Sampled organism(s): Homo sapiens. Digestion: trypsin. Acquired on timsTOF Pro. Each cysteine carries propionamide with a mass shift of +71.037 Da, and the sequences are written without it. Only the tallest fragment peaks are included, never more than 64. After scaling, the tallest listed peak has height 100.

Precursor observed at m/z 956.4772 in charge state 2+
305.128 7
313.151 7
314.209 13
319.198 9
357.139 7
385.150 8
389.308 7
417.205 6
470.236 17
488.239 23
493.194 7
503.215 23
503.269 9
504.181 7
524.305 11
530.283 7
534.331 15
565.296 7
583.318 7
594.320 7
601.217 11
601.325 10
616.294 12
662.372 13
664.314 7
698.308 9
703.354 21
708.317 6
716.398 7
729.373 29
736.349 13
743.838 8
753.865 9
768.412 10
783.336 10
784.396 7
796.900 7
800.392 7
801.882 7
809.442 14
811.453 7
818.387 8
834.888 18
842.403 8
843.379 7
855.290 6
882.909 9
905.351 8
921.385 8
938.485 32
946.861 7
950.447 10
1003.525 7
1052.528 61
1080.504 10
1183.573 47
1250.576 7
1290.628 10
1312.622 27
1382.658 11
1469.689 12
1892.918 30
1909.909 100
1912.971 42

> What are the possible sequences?
IISESAQMNEFETLTAK, very strong

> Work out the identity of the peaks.
319.198,y3
662.372,y6
809.442,y7
938.485,y8
1052.528,y9
1183.573,y10
1382.658,y12
1469.689,y13
843.379,y15 2+
314.209,b3
530.283,b5
601.325,b6
729.373,b7
1250.576,b11
834.888,y15-NH3 2+
583.318,b6-H2O
842.403,b8-H2O

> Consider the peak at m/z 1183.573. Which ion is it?
What appears at m/z 1183.573 is y10, namely the last 10 residues (MNEFETLTAK), charge 1+.

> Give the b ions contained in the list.
b3, b5, b6, b7 and b11.

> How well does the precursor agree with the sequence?
+5.4 ppm, based on a calculated m/z of 956.4720.

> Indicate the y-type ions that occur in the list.
y3, y6, y7, y8, y9, y10, y12, y13 and y15.